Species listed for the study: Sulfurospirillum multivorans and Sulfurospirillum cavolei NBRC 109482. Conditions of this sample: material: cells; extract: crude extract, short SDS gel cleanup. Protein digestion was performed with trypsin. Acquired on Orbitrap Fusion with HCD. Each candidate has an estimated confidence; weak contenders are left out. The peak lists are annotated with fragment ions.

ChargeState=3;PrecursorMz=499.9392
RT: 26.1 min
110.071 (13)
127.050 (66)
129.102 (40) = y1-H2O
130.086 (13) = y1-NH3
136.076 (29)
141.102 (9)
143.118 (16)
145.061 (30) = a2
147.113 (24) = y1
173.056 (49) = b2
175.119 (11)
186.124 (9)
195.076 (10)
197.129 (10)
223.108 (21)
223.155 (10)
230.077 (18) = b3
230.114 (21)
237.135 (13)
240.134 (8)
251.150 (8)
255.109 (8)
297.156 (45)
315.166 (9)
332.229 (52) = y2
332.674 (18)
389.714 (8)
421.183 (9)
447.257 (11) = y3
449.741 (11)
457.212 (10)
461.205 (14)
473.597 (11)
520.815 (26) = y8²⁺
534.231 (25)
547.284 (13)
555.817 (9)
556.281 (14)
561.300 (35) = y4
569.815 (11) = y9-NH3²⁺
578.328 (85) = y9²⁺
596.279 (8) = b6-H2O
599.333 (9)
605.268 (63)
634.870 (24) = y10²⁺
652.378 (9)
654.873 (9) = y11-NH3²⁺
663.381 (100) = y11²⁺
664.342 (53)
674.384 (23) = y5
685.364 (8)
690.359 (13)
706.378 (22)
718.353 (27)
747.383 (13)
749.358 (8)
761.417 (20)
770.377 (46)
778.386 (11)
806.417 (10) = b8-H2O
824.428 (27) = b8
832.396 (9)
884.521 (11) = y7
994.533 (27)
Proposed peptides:
  GDGLDRPILNDK(cam)K - fairly confident, 90%
Precursor error: +0.7 ppm | Matched intensity: 43% | Bonds covered: 10 of 12 | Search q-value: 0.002 | Species: Sulfurospirillum multivorans